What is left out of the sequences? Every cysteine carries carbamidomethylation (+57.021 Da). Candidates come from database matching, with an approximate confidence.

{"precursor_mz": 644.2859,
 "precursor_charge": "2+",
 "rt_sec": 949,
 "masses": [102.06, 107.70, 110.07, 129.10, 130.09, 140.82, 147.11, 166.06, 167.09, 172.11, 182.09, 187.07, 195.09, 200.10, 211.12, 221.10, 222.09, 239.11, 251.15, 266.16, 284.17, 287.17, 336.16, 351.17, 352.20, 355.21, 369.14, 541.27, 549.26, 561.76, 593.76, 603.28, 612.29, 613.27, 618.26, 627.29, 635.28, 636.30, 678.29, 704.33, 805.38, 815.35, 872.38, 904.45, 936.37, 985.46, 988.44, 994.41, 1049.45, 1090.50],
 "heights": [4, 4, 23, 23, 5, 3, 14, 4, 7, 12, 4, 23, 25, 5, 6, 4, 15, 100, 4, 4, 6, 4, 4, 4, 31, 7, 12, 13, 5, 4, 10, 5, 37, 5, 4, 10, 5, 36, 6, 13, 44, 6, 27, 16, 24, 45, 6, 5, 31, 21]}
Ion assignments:
ion	m/z
y1	147.11
y3	351.17
y8	936.37
y9	1049.45
y10(2+)	593.76
b2	239.11
b3	352.20
b9	994.41
y1-H2O	129.10
y1-NH3	130.09
y3-CH4SO	287.17
y6-CH4SO	678.29
y7-CH4SO	815.35
y8-CH4SO	872.38
y9-CH4SO	985.46
b2-H2O	221.10
a2	211.12
precursor-CH4SO(2+)	612.29
precursor-H2O(2+)	635.28
Imm-E	102.06
Imm-H	110.07
Proposed sequence: THLGHEMMGM(ox)K (confidence 95%)
Mods: oxidation on M10 | Chemical formula: C52H86N16O16S3 | Precursor error: +0.2 ppm | Matched intensity: 56% | Bond coverage: 6 of 10 | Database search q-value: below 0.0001 | Protein match: Uncharacterized protein (A0A7M7TCF4) | Residues: 197-207 | Observed mass: 1286.557 Da

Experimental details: The specimen is from Nasonia vitripennis. Proteins were proteolysed with trypsin. Spectra from Q Exactive HF.